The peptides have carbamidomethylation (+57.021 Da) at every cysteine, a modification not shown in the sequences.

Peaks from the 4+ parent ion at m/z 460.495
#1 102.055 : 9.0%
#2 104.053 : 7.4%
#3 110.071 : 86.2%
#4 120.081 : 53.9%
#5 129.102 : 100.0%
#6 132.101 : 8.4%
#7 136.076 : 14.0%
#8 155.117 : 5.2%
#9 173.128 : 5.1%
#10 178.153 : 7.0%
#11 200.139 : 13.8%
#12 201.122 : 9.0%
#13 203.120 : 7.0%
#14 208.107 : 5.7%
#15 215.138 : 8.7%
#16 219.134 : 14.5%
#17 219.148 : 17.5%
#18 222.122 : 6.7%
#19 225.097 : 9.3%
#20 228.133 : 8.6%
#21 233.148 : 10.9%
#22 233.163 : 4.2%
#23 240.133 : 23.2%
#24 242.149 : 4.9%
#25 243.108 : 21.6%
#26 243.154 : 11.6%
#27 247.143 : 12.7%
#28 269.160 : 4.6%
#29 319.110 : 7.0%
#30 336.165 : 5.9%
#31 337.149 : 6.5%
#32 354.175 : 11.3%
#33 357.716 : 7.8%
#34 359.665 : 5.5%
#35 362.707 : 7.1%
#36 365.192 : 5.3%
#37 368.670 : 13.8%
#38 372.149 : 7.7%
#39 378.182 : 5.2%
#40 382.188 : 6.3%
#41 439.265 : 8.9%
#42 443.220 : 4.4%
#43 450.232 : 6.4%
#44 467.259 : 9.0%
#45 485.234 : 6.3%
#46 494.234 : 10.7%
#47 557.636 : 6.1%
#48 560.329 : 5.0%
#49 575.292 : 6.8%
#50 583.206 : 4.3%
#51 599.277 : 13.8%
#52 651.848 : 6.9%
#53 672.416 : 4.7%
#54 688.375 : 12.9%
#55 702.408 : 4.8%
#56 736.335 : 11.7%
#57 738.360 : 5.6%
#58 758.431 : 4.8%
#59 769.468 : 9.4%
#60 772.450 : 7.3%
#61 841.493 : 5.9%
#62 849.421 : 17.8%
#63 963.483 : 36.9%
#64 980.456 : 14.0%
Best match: EKNLKFVMLHNLEHS
Probability: 0.99
Modified residues: none | Molecular formula: C82H131N23O23S | Theoretical neutral mass: 1837.9509 Da | Cleavages seen: 7 of 14 | Protein: Cathepsin S (CTSS, P25774) | Measured neutral mass: 1837.951 Da | Residues the ladder does not order: E1-V7, H14-S15
Fragment ions: 110.071 -> immonium H | 120.081 -> immonium F | 240.133 -> b2-H2O | 243.108 -> y2 | 849.421 -> y7 | 219.148 -> int. FV-CO | 980.456 -> y8 | 599.277 -> y5 | 200.139 -> int. NL-CO | 368.670 -> y6^2+ | 247.143 -> int. FV | 736.335 -> y6 | 354.175 -> b3-H2O | 494.234 -> int. HNLE | 225.097 -> y2-H2O | 102.055 -> a1 | 467.259 -> b4-H2O | 228.133 -> int. NL | 372.149 -> y3 | 104.053 -> immonium M | 382.188 -> int. MLH | 485.234 -> y4 | 841.493 -> b7-H2O | 359.665 -> y6-H2O^2+ | 365.192 -> int. LHN | 378.182 -> int. FVM

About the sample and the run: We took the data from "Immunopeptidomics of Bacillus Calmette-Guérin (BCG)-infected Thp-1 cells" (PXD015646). Sample conditions: organism: Homo sapiens infected with Mycobacterium bovis BCG; strain: THP-1; material: macrophage-like cells (PMA-differentiated); treatment: infection with BCG-GFP; extract: HLA class I-bound peptides (W6/32 immunoprecipitation); fraction: pooled odd HPLC fractions. Protease digestion: not performed. Note that the instrument was Orbitrap Fusion Lumos.